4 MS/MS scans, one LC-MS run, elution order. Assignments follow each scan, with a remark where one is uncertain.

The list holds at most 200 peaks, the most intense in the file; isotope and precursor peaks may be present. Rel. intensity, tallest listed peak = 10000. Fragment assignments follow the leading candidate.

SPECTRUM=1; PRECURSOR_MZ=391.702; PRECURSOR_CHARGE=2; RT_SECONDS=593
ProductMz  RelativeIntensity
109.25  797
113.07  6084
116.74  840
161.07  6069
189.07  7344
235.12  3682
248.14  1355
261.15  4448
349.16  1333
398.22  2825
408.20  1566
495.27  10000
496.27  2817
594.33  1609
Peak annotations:
mz,ion
161.07,a2
189.07,b2
235.12,int PH
248.14,y4++
261.15,y2
349.16,int PHN
398.22,y3
495.27,y4
496.27,y4 isotope
594.33,y5
Assignment: GMVPHNK [0.85]
Mods: none | Monoisotopic mass: 781.3905 Da | Bonds covered: 4 of 6 | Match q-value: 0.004 | Residues the ladder does not order: G1-M2, N6-K7

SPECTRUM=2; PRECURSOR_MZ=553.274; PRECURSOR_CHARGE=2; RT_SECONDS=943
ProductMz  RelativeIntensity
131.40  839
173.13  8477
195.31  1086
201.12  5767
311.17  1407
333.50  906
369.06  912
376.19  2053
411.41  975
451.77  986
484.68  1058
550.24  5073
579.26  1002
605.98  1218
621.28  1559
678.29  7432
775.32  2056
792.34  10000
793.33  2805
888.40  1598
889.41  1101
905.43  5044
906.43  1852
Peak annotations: no assignments
Assignment: not identified

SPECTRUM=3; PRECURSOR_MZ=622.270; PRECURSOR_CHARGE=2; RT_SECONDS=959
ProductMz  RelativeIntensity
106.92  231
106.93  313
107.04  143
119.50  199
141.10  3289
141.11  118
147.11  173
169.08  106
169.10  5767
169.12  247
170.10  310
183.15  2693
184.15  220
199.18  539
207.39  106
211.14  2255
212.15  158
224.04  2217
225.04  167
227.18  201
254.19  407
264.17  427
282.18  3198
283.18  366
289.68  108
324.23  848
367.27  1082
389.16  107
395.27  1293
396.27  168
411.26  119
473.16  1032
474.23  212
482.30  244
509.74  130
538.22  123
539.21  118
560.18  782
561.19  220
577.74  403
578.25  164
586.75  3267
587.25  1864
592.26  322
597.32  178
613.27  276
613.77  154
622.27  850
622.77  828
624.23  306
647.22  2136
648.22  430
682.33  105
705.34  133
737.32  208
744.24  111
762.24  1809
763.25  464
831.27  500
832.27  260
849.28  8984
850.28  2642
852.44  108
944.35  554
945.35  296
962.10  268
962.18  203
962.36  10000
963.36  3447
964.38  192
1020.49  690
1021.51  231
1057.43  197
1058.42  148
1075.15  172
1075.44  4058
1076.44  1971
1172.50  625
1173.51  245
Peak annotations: no assignments
Assignment: none found

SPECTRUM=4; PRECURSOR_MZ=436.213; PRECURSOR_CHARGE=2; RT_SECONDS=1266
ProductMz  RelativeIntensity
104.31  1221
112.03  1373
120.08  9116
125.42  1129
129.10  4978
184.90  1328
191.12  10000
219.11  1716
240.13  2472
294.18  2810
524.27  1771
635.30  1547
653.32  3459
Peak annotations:
mz,ion
120.08,imm. F
191.12,a2
219.11,b2
294.18,y2
524.27,y4
635.30,y5-H2O
653.32,y5
Assignment: AFETEKF [0.70]

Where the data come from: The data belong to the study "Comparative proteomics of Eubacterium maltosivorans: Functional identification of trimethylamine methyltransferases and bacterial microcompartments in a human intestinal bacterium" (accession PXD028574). Sampled organism(s): Eubacterium maltosivorans. Experimental condition: material: cells; medium: basal medium with 2.5 g/L peptone and 2.5 g/L yeast extract; treatment: choline; dose: 20 mM; time: late exponential phase. The peptides come from proteins digested with trypsin. Peptides were fragmented with HCD and the spectra were recorded on Orbitrap Exploris 480.